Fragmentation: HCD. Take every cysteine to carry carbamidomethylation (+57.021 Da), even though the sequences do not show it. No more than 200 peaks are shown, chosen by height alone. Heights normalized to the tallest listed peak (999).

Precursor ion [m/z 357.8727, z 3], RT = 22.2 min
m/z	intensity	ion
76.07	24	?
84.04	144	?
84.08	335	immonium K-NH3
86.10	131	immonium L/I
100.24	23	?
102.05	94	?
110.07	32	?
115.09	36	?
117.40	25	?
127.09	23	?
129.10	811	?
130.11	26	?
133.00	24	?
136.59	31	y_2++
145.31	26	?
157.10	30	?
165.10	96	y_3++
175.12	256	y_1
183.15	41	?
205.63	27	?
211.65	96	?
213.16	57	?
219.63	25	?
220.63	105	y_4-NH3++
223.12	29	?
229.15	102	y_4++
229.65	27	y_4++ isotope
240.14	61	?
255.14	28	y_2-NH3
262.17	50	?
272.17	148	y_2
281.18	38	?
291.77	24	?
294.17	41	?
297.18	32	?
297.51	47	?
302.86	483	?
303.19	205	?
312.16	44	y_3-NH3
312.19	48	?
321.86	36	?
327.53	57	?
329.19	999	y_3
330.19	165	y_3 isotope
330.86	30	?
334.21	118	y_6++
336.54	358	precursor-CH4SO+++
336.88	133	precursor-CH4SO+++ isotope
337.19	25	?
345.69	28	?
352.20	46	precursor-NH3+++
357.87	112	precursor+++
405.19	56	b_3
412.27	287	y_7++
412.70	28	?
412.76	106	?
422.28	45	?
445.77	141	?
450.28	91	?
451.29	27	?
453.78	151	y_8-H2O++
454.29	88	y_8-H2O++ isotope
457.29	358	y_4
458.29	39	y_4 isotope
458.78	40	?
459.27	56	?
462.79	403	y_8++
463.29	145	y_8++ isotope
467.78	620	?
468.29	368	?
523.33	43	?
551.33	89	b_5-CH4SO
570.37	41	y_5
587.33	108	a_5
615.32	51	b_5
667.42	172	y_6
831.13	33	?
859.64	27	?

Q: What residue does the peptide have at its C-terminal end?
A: Arginine (R).

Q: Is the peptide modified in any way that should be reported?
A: The answer is yes: oxidation on M1.

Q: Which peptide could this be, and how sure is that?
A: M(+15.99)TRPIKGPR (0.99)

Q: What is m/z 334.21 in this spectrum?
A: The identity of the m/z 334.21 peak is y_6++: the last 6 residues (PIKGPR), charge 2+.

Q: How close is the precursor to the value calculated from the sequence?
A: The error is -5.2 ppm relative to the theoretical m/z of 357.8746.

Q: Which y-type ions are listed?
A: y1, y2, y3, y4, y5, y6, y7 and y8.